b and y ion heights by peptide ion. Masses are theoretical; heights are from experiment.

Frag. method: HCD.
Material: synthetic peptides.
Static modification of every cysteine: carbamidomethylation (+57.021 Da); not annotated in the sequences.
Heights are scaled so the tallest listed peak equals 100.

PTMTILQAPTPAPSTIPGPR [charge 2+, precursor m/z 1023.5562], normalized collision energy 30
199.108 5 b2
272.172 1 y2
330.148 6 b3
426.246 16 y4
431.196 19 b4
496.780 1 y10²⁺
539.330 2 y5
544.280 14 b5
595.830 1 y12²⁺
631.349 1 y13²⁺
657.364 10 b6
727.410 1 y7
785.423 7 b7
824.462 8 y8
856.460 11 b8
992.552 14 y10
1054.560 1 b10
1093.600 3 y11
1190.653 100 y12
1222.650 1 b12
1261.690 39 y13
1389.749 20 y14
1502.833 18 y15
1615.917 3 y16
1716.964 1 y17

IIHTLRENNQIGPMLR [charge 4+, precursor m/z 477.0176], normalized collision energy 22
227.175 4 b2
258.652 17 y4²⁺
287.163 8 y5²⁺
364.234 1 b3
364.537 4 b9³⁺
407.223 13 b10³⁺
419.243 7 y3
444.918 1 b11³⁺
463.925 1 b12³⁺
516.296 38 y4
546.301 16 b9²⁺
560.298 4 y14³⁺
573.318 77 y5
597.993 1 y15³⁺
610.331 100 b10²⁺
666.873 7 b11²⁺
686.402 9 y6
695.383 8 b12²⁺

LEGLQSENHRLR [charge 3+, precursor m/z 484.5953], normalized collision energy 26
175.119 2 y1
243.134 13 b2
288.203 1 y2
300.155 3 b3
348.207 1 y5²⁺
456.244 5 y7²⁺
520.273 12 y8²⁺
576.815 4 y9²⁺
605.326 100 y10²⁺
669.847 36 y11²⁺

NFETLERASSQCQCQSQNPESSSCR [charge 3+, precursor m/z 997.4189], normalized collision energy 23
262.119 10 b2
391.161 9 b3
411.674 10 y7²⁺
468.696 8 y8²⁺
509.214 21 y4
596.246 28 y5
822.341 100 y7
856.362 14 b14²⁺
864.330 17 y14²⁺
890.437 10 b7
920.391 7 b15²⁺
936.384 44 y8
961.474 22 b8
963.907 8 b16²⁺
971.875 10 y16²⁺
1027.936 14 b17²⁺
1048.506 31 b9
1064.443 14 y9
1084.958 29 b18²⁺
1135.538 17 b10
1151.475 29 y10
1193.482 9 y20²⁺
1250.024 12 y21²⁺
1263.596 31 b11
1279.533 12 y11
1300.548 10 y22²⁺
1365.069 19 y23²⁺
1423.627 12 b12
1439.564 9 y12
1551.686 11 b13
1839.775 7 b15

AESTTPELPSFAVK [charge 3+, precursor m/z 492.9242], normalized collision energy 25
147.113 5 y1
201.087 10 b2
246.181 3 y2
317.218 2 y3
324.689 69 y6²⁺
381.231 6 y7²⁺
464.287 4 y4
490.214 3 b5
494.279 8 y9²⁺
551.319 11 y5
648.372 100 y6
716.310 7 b7
761.456 7 y7
890.498 3 y8
987.551 4 y9

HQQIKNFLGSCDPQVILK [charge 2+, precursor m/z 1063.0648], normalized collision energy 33
147.113 16 y1
260.197 27 y2
266.125 57 b2
373.281 21 y3
394.183 34 b3
472.349 16 y4
507.267 41 b4
635.362 6 b5
697.461 100 y6
714.838 15 b12²⁺
749.405 8 b6
827.394 6 b14²⁺
896.474 7 b7
1009.558 18 b8
1116.572 18 y10
1428.669 21 b12

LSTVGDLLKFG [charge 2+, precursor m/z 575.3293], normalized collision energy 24
201.123 46 b2
223.108 68 y2
302.171 13 b3
351.203 40 y3
401.239 11 b4
424.747 5 y8²⁺
458.261 3 b5
464.279 21 b9²⁺
464.287 21 y4
475.271 23 y9²⁺
518.787 3 y10²⁺
537.813 7 b10²⁺
573.288 6 b6
577.371 12 y5
686.372 9 b7
692.398 15 y6
749.419 100 y7
799.456 17 b8
848.488 30 y8
927.551 24 b9
949.535 41 y9
1036.567 26 y10

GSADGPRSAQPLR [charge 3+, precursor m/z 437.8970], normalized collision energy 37
145.061 10 b2
175.119 22 y1
193.132 1 y3²⁺
216.098 1 b3
288.203 2 y2
331.125 1 b4
385.256 19 y3
414.246 1 y7²⁺
462.772 7 y8²⁺
491.283 100 y9²⁺
513.314 3 y4
548.797 20 y10²⁺
584.315 22 y11²⁺
627.831 1 y12²⁺
671.383 12 y6
799.369 1 b9

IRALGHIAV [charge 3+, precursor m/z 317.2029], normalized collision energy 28
118.086 13 y1
135.600 1 b2²⁺
171.118 1 b3²⁺
189.123 3 y2
270.192 7 b2
324.701 82 b6²⁺
341.230 8 b3
381.243 8 b7²⁺
416.761 3 b8²⁺
418.759 1 y8²⁺
454.314 2 b4
496.288 2 y5
511.335 42 b5
648.394 100 b6

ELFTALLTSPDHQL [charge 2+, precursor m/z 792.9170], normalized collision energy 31
132.102 5 y1
243.134 73 b2
260.160 5 y2
390.202 18 b3
397.219 47 y3
491.250 9 b4
512.246 7 y4
562.287 33 b5
609.299 95 y5
663.340 3 b12²⁺
675.371 22 b6
696.331 72 y6
788.455 5 b7
797.379 100 y7
889.503 3 b8
910.463 83 y8
1023.547 67 y9
1094.584 37 y10
1195.632 35 y11
1342.700 17 y12

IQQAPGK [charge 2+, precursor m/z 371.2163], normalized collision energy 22
147.113 1 y1
242.150 63 b2
314.674 5 y6²⁺
500.283 100 y5
628.341 23 y6

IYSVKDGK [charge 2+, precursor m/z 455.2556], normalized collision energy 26
147.113 7 y1
204.134 23 y2
277.155 20 b2
317.182 4 y6²⁺
319.161 10 y3
364.187 4 b3
398.714 17 y7²⁺
447.256 10 y4
546.325 7 y5
633.357 100 y6
706.377 13 b6
796.420 46 y7

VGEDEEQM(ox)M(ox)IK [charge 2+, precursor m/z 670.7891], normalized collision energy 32
147.113 63 y1
157.097 100 b2
260.197 24 y2
286.140 37 b3
341.667 3 y5²⁺
401.167 36 b4
406.188 4 y6²⁺
407.232 46 y3
470.709 2 y7²⁺
528.223 8 y8²⁺
530.209 8 b5
554.268 61 y4
592.744 3 y9²⁺
621.255 11 y10²⁺
659.252 4 b6
682.326 63 y5
787.310 4 b7
811.369 72 y6
934.346 4 b8
940.411 41 y7
1055.438 60 y8
1081.381 3 b9
1184.481 11 y9
1194.465 1 b10
1241.502 48 y10